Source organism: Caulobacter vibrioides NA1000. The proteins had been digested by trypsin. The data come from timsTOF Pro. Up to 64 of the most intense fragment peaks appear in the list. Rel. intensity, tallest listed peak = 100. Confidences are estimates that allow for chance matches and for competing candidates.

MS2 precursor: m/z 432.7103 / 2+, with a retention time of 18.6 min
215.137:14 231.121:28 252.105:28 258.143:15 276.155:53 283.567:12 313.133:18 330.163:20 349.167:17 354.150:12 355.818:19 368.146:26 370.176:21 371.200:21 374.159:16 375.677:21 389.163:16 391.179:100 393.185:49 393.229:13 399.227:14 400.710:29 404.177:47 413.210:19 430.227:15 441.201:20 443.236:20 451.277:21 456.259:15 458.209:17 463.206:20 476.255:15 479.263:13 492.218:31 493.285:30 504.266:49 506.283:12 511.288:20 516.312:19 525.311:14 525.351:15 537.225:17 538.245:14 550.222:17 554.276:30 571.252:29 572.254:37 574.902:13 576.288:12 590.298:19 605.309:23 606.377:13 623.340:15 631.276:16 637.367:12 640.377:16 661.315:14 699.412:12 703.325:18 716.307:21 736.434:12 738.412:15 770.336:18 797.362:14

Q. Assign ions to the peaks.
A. 258.143: y2-H2O, 276.155: y2, 330.163: TLD internal, 374.159: y3-NH3, 391.179: y3, 504.266: y4, 571.252: b5-H2O, 605.309: y5

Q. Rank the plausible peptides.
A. QMTLDEK
Probability correct: 95%

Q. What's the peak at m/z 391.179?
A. m/z 391.179: y3, the last 3 residues (DEK), charge 1+.

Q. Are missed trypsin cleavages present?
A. Zero.